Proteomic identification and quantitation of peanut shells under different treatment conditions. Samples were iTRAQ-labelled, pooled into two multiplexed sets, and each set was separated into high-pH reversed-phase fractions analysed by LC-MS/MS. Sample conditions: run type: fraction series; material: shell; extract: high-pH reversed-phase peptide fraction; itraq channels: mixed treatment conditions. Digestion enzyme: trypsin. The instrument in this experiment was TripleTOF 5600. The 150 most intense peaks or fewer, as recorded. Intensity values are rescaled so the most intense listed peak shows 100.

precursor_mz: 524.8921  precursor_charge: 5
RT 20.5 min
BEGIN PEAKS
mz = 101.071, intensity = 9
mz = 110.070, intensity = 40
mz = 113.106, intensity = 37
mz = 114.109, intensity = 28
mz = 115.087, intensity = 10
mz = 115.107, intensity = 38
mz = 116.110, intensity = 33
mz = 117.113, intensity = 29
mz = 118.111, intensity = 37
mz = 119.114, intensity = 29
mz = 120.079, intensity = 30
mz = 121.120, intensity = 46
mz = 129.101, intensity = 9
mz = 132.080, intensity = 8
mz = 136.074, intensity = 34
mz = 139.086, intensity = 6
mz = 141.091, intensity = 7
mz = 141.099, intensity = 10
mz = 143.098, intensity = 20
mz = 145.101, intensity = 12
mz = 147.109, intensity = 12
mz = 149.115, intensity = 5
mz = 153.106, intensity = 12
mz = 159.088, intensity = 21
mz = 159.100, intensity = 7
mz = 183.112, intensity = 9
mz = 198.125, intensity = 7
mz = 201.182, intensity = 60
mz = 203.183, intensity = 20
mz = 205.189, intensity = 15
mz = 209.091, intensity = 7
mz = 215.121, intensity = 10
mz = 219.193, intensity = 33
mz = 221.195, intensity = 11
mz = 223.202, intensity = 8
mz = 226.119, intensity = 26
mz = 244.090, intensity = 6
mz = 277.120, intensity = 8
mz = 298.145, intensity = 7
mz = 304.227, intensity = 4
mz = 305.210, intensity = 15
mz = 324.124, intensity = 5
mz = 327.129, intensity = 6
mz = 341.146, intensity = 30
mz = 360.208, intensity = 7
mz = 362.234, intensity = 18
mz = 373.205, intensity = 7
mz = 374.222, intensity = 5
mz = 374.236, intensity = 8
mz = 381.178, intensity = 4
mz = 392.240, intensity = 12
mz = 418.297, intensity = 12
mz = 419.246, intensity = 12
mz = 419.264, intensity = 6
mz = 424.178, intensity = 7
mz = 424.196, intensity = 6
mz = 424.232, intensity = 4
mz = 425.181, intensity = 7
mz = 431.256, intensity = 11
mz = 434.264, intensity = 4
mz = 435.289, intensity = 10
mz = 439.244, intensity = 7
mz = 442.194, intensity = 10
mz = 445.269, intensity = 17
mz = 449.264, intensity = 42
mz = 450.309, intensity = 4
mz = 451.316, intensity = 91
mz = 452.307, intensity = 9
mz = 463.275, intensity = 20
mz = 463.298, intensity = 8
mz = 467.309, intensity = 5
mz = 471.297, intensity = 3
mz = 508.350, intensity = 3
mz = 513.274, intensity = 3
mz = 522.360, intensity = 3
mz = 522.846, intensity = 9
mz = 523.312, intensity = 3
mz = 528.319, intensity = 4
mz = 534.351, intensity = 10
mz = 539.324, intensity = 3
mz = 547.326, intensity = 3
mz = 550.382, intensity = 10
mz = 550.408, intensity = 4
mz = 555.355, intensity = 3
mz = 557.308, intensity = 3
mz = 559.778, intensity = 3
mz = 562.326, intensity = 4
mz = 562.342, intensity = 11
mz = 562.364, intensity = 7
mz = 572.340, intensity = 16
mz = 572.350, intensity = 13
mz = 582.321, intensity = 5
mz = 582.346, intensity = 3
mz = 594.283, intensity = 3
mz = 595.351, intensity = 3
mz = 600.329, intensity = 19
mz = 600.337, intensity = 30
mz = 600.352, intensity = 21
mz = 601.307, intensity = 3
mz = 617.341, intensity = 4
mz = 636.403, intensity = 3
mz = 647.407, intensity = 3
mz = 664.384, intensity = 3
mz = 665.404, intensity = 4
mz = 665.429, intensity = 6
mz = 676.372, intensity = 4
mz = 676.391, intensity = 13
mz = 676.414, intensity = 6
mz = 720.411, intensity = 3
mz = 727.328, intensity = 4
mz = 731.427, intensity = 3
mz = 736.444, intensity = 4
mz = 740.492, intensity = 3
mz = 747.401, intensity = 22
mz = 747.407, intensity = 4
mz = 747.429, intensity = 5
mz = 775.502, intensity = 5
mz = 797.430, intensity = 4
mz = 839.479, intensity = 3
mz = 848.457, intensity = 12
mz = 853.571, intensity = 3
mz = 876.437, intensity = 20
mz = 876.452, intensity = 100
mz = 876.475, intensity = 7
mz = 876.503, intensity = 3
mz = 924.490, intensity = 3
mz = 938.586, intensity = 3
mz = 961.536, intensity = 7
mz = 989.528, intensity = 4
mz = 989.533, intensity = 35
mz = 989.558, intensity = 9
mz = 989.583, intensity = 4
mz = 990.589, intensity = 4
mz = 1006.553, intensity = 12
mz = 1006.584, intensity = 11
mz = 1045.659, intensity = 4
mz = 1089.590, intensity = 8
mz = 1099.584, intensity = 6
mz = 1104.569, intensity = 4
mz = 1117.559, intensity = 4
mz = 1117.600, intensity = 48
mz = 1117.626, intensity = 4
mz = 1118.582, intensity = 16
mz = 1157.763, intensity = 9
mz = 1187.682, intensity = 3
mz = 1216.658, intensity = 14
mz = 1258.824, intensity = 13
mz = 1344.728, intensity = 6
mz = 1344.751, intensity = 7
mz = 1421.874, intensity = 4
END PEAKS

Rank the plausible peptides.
{"[iTRAQ8plex]-GTHFEIQVQPQDTVADVK[iTRAQ8plex]": "99%"}

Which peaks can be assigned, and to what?
b5 876.45, y1 451.32, b7 1117.60, reporter 121.12, imm. H 110.07, reporter 115.11, reporter 113.11, reporter 118.11, b6 989.53, reporter 116.11, b3 600.34, internal PQD 341.15, reporter 119.11, reporter 117.11, reporter 114.11, b2 463.28, b8-NH3++ 600.33, b1 362.23, b2-H2O 445.27, whole tag 305.21, b8 1216.66, a3 572.35, a5 848.46, y2 550.38, internal PQDT 442.19, a2 435.29, imm. Q 101.07, a7 1089.59, a6 961.54, y4-NH3++ 360.21, b9 1344.73, b7-H2O 1099.58, b3-H2O 582.32, y3 665.40, y4 736.44, b4 747.41, y3-H2O 647.41

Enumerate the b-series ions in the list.
b1, b2, b3, b4, b5, b6, b7, b8 and b9.

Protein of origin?
DNA repair protein RAD23 (Ahy_A04g017094, A0A445D9W3), residues 87 to 104.

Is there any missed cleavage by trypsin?
No.